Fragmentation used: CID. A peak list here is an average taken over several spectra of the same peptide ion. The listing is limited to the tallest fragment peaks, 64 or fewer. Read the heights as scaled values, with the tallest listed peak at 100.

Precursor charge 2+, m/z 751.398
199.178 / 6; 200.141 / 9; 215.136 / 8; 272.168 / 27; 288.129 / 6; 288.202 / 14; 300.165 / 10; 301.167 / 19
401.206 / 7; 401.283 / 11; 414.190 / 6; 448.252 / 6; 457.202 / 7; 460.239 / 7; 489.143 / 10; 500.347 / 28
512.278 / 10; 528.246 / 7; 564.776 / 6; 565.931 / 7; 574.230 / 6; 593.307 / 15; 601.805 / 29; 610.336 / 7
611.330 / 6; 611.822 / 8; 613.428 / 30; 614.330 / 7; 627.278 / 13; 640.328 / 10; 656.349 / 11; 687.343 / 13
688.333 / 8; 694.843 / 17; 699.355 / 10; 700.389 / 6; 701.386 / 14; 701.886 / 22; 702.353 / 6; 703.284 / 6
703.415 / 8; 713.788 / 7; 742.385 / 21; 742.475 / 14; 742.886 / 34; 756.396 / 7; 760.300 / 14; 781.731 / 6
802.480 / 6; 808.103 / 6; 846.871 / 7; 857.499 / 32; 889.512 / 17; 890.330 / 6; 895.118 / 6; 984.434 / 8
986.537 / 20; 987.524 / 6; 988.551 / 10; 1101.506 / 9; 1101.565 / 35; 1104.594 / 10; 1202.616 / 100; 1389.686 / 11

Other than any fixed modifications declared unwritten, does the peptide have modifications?
No, there is none to report.

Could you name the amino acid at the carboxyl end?
The residue is arginine (R).

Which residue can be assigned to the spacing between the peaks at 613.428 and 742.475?
gap=129.047; residue=glutamate (E); residue mass=129.043

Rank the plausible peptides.
LWTDEDEIVILR
How sure: secure
Other candidates: none in contention

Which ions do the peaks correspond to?
272.168 [a2] | 288.129 [internal WT] | 288.202 [y2] | 300.165 [b2] | 401.206 [b3] | 401.283 [y3] | 489.143 [internal DEDE] | 500.347 [y4] | 593.307 [y10-NH3(2+)] | 601.805 [y10(2+)] | 613.428 [y5] | 627.278 [b5-H2O] | 694.843 [y11(2+)] | 742.385 [precursor-H2O(2+)] | 742.475 [y6] | 742.886 [precursor-NH3(2+)] | 760.300 [b6] | 857.499 [y7] | 984.434 [b8-H2O] | 986.537 [y8] | 987.524 [y8 M+1] | 1101.506 [b9] | 1101.565 [y9] | 1202.616 [y10]

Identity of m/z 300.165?
m/z 300.165 is labelled b2, which refers to the first 2 residues (LW), charge 1+.

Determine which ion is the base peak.
The identity of the m/z 1202.616 peak is y10: the last 10 residues (TDEDEIVILR), charge 1+.

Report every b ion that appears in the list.
b2, b3, b6 and b9.

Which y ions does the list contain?
y2, y3, y4, y5, y6, y7, y8, y9, y10 and y11.